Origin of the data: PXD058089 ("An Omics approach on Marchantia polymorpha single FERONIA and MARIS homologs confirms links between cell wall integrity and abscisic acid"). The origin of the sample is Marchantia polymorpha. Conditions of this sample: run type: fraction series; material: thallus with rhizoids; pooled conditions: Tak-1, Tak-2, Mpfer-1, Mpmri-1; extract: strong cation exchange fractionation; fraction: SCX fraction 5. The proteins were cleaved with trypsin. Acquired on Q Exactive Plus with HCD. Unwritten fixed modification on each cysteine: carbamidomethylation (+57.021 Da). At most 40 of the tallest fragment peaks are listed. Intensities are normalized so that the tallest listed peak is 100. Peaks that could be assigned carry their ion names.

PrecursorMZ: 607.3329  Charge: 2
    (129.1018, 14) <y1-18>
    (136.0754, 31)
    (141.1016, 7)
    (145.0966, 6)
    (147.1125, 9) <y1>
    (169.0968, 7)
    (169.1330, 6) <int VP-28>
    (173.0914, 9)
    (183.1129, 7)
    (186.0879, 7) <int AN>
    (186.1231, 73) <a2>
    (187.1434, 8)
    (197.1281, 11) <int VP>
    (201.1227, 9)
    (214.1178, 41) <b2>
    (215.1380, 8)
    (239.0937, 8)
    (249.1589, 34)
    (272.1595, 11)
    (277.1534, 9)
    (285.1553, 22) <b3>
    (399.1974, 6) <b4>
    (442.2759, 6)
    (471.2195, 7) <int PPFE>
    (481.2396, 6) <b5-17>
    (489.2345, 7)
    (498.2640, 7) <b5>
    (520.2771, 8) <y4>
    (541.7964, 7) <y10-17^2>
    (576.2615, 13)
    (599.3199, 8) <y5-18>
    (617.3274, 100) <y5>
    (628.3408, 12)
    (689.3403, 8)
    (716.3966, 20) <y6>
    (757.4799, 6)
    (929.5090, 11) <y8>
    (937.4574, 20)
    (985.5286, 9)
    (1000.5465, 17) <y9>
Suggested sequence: NVANVVPPFEK
Est. probability: 99%
Chemical formula: C56H88N14O16 | Calculated mass: 1212.6503 Da | Precursor mass error: +0.8 ppm | Cleavages seen: 7 of 10 | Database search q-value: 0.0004 | Order not fixed by the main ion series: N1-V2, P8-E10